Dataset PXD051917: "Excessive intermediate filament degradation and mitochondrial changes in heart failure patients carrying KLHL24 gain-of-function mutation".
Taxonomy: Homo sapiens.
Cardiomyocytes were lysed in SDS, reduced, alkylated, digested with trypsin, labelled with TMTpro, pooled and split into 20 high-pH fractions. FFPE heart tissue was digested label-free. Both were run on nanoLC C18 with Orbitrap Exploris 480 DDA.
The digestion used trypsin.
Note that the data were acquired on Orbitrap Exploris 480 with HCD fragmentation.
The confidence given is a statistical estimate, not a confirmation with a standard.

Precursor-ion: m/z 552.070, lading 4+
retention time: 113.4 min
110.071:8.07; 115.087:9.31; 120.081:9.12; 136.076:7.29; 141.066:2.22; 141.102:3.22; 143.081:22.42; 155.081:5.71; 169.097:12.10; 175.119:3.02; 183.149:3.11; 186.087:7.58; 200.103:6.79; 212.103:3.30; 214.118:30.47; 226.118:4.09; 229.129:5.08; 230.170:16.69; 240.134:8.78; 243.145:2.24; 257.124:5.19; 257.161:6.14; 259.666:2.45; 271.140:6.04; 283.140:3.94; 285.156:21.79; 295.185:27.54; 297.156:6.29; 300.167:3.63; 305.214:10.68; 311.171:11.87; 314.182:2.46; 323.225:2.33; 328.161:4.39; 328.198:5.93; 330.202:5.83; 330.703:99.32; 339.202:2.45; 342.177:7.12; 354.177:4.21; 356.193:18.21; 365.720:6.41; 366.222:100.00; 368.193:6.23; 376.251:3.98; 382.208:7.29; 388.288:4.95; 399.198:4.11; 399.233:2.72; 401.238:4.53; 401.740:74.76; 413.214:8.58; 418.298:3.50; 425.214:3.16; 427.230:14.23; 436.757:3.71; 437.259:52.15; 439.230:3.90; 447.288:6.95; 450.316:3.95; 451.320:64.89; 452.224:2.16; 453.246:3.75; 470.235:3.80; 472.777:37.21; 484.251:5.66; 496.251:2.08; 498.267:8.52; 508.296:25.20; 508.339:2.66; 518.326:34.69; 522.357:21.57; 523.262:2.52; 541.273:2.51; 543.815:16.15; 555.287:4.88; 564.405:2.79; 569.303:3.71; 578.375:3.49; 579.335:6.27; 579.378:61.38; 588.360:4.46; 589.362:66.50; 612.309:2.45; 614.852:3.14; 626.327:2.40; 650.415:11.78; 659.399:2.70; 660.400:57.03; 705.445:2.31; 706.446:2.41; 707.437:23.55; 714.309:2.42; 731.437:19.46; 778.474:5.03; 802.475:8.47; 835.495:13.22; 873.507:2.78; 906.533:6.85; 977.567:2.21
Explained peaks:
ion	m/z
y1 +K[TMTpro]	451.320
y2 +A	522.357
y3 +G	579.378
y4 +A	650.415
y5 +G	707.437
y6 +A	778.474
y7 +G	835.495
y8 +A	906.533
y9 +A	977.567
b1 +[TMTpro]-A	376.251
b2 +A	447.288
b3 +A	518.326
b4 +A	589.362
b5 +A	660.400
b6 +A	731.437
b7 +A	802.475
b8 +A	873.507
internal GAG	186.087
internal AAG	200.103
internal AAA	214.118
internal AGAG	257.124
internal AAAG	271.140
internal AAAA	285.156
cleaved tag	305.214
Sequence: [TMTpro]-AAAAAAAAAAAAAAAGAGAGAK[TMTpro] - 99%
Modifications: a TMTpro tag on the N-terminus and a TMTpro tag on K22
Chemical formula: C82[13C]14H163N25[15N]4O29
Matched intensity: 38%
Protein: Solute carrier family 12 member 2 (SLC12A2, P55011)
Location: 93-114
Taxon: Homo sapiens
Neutral mass: 2204.251 Da